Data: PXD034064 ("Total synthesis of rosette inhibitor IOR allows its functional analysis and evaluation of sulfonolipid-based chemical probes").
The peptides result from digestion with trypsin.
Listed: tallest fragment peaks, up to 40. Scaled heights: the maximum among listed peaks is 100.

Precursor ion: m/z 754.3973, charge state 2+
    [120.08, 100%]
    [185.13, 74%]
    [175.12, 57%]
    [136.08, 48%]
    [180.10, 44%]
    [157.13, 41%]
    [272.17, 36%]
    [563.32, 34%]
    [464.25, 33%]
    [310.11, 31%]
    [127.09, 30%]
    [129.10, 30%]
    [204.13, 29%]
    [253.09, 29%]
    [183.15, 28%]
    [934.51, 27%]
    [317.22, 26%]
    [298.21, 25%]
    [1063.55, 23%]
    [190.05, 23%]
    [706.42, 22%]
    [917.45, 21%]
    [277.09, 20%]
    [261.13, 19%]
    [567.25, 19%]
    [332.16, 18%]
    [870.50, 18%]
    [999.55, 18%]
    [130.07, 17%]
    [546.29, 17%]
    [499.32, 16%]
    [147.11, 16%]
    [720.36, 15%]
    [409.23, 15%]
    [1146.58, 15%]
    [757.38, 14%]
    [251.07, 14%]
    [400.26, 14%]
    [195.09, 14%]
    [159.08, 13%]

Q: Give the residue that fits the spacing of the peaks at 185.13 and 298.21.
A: For a gap of 113.08, the match is leucine or isoleucine (L/I), with residue mass 113.08.

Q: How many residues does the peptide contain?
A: Number of residues: 14.

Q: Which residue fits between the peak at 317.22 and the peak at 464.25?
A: The gap amounts to 147.03; the matching residue is methionine (M) with oxidation at residue mass 147.04.

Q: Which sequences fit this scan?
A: IAIM[Oxidation]EGNTVVM[Oxidation]LGK
Assignment confidence: almost certain, 99%

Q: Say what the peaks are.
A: 147.11 (y1); 204.13 (y2); 317.22 (y3); 464.25 (y4); 563.32 (y5); 934.51 (y9); 1063.55 (y10); 185.13 (b2); 298.21 (b3); 129.10 (y1-H2O); 400.26 (y4-CH4SO); 499.32 (y5-CH4SO); 870.50 (y9-CH4SO); 999.55 (y10-CH4SO); 1146.58 (y11-CH4SO); 157.13 (a2); 332.16 (int(AIM[Oxidation]))

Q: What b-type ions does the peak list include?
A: b2 and b3.

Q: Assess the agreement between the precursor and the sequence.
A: +1.0 ppm, based on a calculated m/z of 754.3966.

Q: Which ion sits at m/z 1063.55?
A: The ion observed at m/z 1063.55 is y10. It represents the last 10 residues (EGNTVVMLGK), charge 1+.

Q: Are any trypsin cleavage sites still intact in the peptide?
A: None were missed.